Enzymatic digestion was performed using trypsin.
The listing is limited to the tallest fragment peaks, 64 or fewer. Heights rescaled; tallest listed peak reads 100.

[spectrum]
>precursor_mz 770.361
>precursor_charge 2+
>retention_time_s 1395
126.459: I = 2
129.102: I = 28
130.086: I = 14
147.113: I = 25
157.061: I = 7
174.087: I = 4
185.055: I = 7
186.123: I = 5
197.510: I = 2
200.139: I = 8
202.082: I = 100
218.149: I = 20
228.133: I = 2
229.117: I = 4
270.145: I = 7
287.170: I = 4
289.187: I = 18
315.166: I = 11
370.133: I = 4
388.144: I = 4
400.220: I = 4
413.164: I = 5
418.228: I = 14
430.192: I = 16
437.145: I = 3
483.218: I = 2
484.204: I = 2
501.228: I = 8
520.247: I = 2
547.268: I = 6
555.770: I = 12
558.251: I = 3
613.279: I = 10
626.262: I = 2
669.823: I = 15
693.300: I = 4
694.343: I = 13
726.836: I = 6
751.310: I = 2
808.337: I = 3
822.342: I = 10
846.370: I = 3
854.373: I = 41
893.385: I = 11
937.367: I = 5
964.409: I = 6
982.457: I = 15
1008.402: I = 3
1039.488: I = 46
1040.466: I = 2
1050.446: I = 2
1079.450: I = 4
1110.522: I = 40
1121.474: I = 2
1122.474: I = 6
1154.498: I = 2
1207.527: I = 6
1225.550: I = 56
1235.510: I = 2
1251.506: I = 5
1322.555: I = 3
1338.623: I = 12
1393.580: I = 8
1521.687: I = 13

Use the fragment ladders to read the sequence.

The neutral mass calculated from the precursor m/z 770.361 and charge 2+ is 1538.707 Da.

The y-ion series, read from the C-terminus, with a start of 19.018 (water plus a proton):
y1 147.113: +128.095 = K
y2 218.149: +71.036 = A
y3 289.187: +71.038 = A
y4 418.228: +129.041 = E
y5 547.268: +129.040 = E
y6 694.343: +147.075 = F
y7 854.373: +160.030 = C(+57.02)
y8 982.457: +128.084 = K
y9 1039.488: +57.031 = G
y10 1110.522: +71.034 = A
y11 1225.550: +115.028 = D
y12 1338.623: +113.073 = L/I
Remainder from the last y ion to MH+: 201.09 = a gap (could be N + S, in either order)

The b-ion series, read from the N-terminus, with a start of 1.007 (one proton):
b2 202.082: +201.075 = a gap (could be N + S, in either order)
b3 315.166: +113.084 = L/I
b4 430.192: +115.026 = D
b5 501.228: +71.036 = A
b6 558.251: +57.023 = G
b8 846.370: +288.119 = a gap (could be C(+57.02) + K, in either order)
b10 1122.474: +276.104 = a gap (could be E + F, in either order)
b11 1251.506: +129.032 = E
b12 1322.555: +71.049 = A
b13 1393.580: +71.025 = A
Last b ion to whole peptide (MH+, less water): 128.12 = K

Reading, N- to C-terminus: [201.075 Da]LDAGKC(+57.02)FEEAAK (unresolved stretches are given as masses). L = Leu or Ile.

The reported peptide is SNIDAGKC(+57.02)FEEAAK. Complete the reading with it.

SN accounts for the 201.075 gap (calc. 201.075).
Peptide mass: 1538.704 Da (calculated).

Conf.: 99%
Annotated peaks: 147.113 -> y1; 218.149 -> y2; 289.187 -> y3; 418.228 -> y4; 547.268 -> y5; 694.343 -> y6; 854.373 -> y7; 982.457 -> y8; 1039.488 -> y9; 520.247 -> y9^2+; 1110.522 -> y10; 555.770 -> y10^2+; 1225.550 -> y11; 613.279 -> y11^2+; 1338.623 -> y12; 669.823 -> y12^2+; 726.836 -> y13^2+; 202.082 -> b2; 315.166 -> b3; 430.192 -> b4; 501.228 -> b5; 558.251 -> b6; 846.370 -> b8; 1122.474 -> b10; 1251.506 -> b11; 626.262 -> b11^2+; 1322.555 -> b12; 1393.580 -> b13; 129.102 -> y1-H2O; 130.086 -> y1-NH3; 200.139 -> y2-H2O; 400.220 -> y4-H2O; 1207.527 -> y11-H2O; 185.055 -> b2-NH3; 413.164 -> b4-NH3; 483.218 -> b5-H2O; 484.204 -> b5-NH3; 174.087 -> a2; 287.170 -> a3; 186.123 -> int GK; 228.133 -> int NI; 229.117 -> int ID; 437.145 -> int C(+57.02)FE